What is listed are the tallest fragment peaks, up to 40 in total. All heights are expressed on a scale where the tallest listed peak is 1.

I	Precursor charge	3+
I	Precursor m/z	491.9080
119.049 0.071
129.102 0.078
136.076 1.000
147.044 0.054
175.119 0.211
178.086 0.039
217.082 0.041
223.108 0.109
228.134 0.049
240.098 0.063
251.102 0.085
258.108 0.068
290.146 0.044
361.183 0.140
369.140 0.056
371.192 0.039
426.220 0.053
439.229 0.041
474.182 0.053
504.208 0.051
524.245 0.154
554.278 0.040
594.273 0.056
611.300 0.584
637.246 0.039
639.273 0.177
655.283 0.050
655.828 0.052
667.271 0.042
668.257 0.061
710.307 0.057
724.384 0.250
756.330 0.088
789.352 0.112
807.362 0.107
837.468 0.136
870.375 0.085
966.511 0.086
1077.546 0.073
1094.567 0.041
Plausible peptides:
#1 YSEQELIGQNHR | very high
Mods: none | Chemical formula: C62H96N20O22 | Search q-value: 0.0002 | Protein match: histidine kinase (NVIE_026350, A0A060HK76) | Measured neutral mass: 1472.702 Da
Fragment ions:
136.076 Imm-Y
175.119 y1+
217.082 int. SE
223.108 a2+
240.098 int. EQ-H2O
251.102 b2+
258.108 int. EQ
371.192 int. QEL
426.220 y3+
474.182 int. SEQE
554.278 y4+
594.273 y5-NH3+
611.300 y5+
637.246 b5+
655.828 y11++
724.384 y6+
837.468 y7+
966.511 y8+
1077.546 y9-NH3+
1094.567 y9+

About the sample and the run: The sample was taken from Nitrososphaera viennensis EN76. The study characterises the membrane protein complexes of the ammonia-oxidizing archaeon Nitrososphaera viennensis to determine the subunit composition of the ammonia monooxygenase (AMO) complex. Membrane proteins from bioreactor-grown cells were separated by blue native PAGE, and gel bands were analysed by proteomics. The main AMO band was further resolved by SDS-Tricine-PAGE, and an AmoC band was digested with trypsin, chymotrypsin or GluC to distinguish AmoC homologs. Recorded for this sample: strain: EN76; material: membrane fraction; medium: freshwater medium with ammonium chloride and pyruvate; setting: continuous bioreactor culture; extract: n-dodecyl-beta-D-maltoside solubilised membrane proteins, gel bands. Protein cleavage by trypsin. The spectra were recorded on Q Exactive HF. Fragments with a clear isotope pattern were recalculated as singly charged ions.